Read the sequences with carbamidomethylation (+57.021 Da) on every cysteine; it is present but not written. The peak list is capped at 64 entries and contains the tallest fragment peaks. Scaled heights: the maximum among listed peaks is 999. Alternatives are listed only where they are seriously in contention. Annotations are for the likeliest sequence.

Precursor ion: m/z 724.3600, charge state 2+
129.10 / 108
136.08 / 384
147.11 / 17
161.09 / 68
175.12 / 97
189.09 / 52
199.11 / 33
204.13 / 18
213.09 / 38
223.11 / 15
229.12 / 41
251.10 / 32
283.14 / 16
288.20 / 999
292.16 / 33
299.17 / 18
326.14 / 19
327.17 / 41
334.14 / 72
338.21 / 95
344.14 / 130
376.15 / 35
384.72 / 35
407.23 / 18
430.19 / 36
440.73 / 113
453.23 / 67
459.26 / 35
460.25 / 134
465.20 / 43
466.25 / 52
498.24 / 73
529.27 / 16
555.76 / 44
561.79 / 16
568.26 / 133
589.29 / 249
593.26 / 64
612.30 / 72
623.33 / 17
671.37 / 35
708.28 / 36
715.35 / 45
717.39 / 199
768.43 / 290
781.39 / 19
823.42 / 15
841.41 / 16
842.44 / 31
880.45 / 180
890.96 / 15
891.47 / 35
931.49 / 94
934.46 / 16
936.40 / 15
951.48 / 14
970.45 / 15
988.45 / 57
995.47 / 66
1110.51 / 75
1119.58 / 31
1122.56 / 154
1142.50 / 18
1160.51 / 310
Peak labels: y1 (175.12), y2 (288.20), y4 (460.25), y5 (589.29), y6 (717.39), y7 (880.45), y7(2+) (440.73), y8 (995.47), y8(2+) (498.24), y9 (1110.51), y9(2+) (555.76), y10(2+) (612.30), b3 (338.21), b4 (453.23), b5 (568.26), b8 (988.45), b10 (1160.51), b7-H2O (841.41), b8-H2O (970.45), b10-H2O (1142.50), parent-H2O(2+) (715.35), internal-LD (229.12), internal-YK (292.16), internal-LDD (344.14), internal-KEGD (430.19), imm Y (136.08)
Proposed sequence: (pyro)-QLLDDYKEGDLR [0.99]
Modified residues: cyclisation to pyroglutamate on the N-terminus
Formula: C63H98N16O23
Calculated mass: 1446.6991 Da
Precursor mass error: +4.4 ppm
Observed mass: 1446.705 Da

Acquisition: Taxonomy: Homo sapiens. Ion dissociation was performed by HCD.